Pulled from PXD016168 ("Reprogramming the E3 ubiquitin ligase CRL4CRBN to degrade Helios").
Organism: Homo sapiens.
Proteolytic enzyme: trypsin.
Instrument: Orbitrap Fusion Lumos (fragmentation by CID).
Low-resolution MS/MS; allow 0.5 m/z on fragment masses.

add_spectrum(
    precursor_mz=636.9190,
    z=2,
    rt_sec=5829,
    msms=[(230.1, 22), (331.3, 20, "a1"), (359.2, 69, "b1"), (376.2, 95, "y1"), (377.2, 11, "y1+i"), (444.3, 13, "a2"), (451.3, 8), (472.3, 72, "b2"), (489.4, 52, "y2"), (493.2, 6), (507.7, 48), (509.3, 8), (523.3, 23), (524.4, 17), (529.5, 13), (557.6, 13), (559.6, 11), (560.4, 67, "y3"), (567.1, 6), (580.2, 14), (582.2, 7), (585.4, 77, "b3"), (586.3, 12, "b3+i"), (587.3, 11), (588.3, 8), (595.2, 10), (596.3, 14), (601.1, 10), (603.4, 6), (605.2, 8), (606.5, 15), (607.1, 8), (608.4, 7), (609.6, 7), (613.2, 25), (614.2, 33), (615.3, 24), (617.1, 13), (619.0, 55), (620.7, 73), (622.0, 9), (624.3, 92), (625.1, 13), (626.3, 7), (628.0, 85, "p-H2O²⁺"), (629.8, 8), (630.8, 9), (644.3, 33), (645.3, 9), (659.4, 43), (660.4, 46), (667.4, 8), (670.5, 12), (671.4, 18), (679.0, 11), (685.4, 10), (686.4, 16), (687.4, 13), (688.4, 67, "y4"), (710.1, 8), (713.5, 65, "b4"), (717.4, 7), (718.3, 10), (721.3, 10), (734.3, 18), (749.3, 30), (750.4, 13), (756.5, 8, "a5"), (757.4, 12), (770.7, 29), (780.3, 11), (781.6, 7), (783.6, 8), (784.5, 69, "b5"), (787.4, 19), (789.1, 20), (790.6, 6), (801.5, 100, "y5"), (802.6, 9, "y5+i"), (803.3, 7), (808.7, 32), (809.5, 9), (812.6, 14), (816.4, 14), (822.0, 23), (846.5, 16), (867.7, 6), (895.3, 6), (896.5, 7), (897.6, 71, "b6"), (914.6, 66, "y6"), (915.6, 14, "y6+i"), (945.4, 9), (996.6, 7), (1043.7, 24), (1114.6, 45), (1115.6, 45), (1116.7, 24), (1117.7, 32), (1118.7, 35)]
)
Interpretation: (+229.16)-EILQAIK(+229.16), 0.90 / (+229.16)-ELLQALK(+229.16), 0.05
Monoisotopic mass: 1271.8219 Da
Mass error: +1.2 ppm
Precursor neutral mass: 1271.823 Da